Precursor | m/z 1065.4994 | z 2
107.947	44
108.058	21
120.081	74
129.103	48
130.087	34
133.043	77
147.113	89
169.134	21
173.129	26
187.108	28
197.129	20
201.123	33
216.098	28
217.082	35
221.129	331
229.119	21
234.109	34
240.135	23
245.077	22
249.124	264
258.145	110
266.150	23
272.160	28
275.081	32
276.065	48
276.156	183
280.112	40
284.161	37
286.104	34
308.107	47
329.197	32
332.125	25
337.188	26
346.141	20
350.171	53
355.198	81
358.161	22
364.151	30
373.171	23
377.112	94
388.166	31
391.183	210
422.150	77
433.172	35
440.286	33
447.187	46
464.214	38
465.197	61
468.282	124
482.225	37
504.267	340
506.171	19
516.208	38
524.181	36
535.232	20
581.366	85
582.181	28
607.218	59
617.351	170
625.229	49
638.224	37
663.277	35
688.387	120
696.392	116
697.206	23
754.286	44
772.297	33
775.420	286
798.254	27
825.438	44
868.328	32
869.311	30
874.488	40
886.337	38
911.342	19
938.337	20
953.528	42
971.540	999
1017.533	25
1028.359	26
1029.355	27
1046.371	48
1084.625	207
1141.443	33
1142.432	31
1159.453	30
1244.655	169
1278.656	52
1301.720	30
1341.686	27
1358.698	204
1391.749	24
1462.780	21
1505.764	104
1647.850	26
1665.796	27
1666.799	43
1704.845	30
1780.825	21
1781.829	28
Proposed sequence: TFTDC[Carbamidomethyl]FNC[Carbamidomethyl]LPVSAILDEK
Posterior probability: 99%
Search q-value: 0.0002
Protein match: Serine/threonine-protein phosphatase (LOC116287876, A0A6P8HCM8)
Measured neutral mass: 2128.984 Da
Residues whose order the peaks leave open: T1-F2
Annotated peaks: y1 at 147.113, y2 at 276.156, y3 at 391.183, y4 at 504.267, y5 at 617.351, y6 at 688.387, y7 at 775.420, y8 at 874.488, y9 at 971.540, y10 at 1084.625, y11 at 1244.655, y12 at 1358.698, y13 at 1505.764, y14 at 1665.796, y15 at 1780.825, b2 at 249.124, b3 at 350.171, b4 at 465.197, b5 at 625.229, b6 at 772.297, b7 at 886.337, b8 at 1046.371, b9 at 1159.453, y1-H2O at 129.103, y1-NH3 at 130.087, y2-H2O at 258.145, y3-H2O at 373.171, y9-H2O at 953.528, b4-H2O at 447.187, b5-H2O at 607.218, b6-H2O at 754.286, b7-H2O at 868.328, b7-NH3 at 869.311, b8-H2O at 1028.359, b9-H2O at 1141.443, b9-NH3 at 1142.432, a2 at 221.129, internal PV-CO at 169.134, internal VS at 187.108, internal PV at 197.129, internal LD-CO at 201.123, internal TD at 217.082, internal LD at 229.119, internal DE at 245.077, internal PVS-H2O at 266.150, internal SAI at 272.160, internal NC[Carbamidomethyl] at 275.081, internal DC[Carbamidomethyl] at 276.065, internal C[Carbamidomethyl]F-CO at 280.112, internal PVS at 284.161, internal C[Carbamidomethyl]F at 308.107, internal FTD-H2O at 346.141, internal PVSA at 355.198, internal LDE at 358.161, internal FTD at 364.151, internal TDC[Carbamidomethyl] at 377.112, internal NC[Carbamidomethyl]L at 388.166, internal C[Carbamidomethyl]FN at 422.150, internal PVSAI at 468.282, internal FTDC[Carbamidomethyl] at 524.181, internal FNC[Carbamidomethyl]L at 535.232, internal PVSAIL at 581.366, internal C[Carbamidomethyl]FNC[Carbamidomethyl] at 582.181, imm(F) at 120.081, imm(C(cam)) at 133.043, b8-H2O M+1 at 1029.355, y14 M+1 at 1666.799, y15 M+1 at 1781.829

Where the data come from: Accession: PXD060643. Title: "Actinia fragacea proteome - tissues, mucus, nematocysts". Species of origin: Actinia fragacea. Recorded for this sample: extract: SDT buffer protein extract, trypsin digest. Protease used: trypsin. Acquisition details: instrument Q Exactive HF, fragmentation HCD.